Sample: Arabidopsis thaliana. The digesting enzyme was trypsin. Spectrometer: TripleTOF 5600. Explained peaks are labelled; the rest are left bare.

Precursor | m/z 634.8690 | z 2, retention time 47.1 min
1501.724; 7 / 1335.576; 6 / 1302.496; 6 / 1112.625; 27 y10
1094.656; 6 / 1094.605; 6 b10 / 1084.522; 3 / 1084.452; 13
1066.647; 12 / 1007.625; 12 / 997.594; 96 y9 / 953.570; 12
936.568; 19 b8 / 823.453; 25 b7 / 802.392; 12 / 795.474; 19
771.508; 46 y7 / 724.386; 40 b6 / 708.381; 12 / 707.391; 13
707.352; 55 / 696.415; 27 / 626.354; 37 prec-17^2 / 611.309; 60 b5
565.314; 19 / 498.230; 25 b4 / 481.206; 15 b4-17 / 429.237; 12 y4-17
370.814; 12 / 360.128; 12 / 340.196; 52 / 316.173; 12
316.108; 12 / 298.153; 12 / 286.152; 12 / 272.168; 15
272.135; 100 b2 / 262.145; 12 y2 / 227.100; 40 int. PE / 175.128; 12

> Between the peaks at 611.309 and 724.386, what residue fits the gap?
The observed gap, 113.077, agrees with the residue mass of leucine or isoleucine (L/I), 113.084.

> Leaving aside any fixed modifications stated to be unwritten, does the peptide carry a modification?
No, nothing to report.

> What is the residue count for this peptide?
The peptide has 11 residues.

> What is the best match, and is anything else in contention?
RDPEILVLASR - firm, 99%

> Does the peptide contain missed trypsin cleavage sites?
1 found, after R1.

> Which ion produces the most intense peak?
The peak at m/z 272.135 is b2: the first 2 residues (RD), charge 1+.

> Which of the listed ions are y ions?
y2, y7, y9 and y10.

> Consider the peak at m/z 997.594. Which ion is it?
The signal at m/z 997.594 corresponds to y9, namely the last 9 residues (PEILVLASR), charge 1+.